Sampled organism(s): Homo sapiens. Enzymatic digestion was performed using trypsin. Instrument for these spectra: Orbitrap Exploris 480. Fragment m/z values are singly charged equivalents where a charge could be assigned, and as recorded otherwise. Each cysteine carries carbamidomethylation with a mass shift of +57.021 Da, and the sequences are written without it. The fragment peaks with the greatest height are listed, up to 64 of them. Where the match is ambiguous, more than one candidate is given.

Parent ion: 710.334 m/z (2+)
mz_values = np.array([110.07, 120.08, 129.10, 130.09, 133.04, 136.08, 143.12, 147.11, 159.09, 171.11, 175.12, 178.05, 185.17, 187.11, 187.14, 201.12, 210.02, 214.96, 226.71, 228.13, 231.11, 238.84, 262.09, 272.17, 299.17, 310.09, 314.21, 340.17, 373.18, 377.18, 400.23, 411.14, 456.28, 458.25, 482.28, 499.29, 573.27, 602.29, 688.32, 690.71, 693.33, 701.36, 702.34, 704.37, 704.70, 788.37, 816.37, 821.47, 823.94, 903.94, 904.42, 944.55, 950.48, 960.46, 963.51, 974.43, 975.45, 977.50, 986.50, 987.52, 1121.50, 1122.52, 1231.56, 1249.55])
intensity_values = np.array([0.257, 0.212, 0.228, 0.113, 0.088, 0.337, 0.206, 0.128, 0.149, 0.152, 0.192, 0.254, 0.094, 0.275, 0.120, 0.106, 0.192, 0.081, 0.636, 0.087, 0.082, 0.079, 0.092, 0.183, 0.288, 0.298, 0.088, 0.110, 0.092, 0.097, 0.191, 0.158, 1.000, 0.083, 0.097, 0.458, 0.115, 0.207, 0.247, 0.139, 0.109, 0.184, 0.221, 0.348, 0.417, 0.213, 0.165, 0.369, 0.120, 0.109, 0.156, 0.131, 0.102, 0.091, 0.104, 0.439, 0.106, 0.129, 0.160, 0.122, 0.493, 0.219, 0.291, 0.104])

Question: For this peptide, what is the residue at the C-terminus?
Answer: R, that is, arginine.

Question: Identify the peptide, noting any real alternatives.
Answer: AVQFGEWSDQPR [confident, 99%]

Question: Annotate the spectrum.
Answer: imm(F) 120.08, a2 143.12, imm(W) 159.09, b2 171.11, y1 175.12, y2 272.17, b3 299.17, y3 400.23, y5 602.29, y6 788.37, y8 974.43, y9 1121.50, y10-H2O 1231.56, y10 1249.55

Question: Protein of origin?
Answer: Lysine-specific demethylase 9 (RSBN1, Q5VWQ0), residues 603 to 614.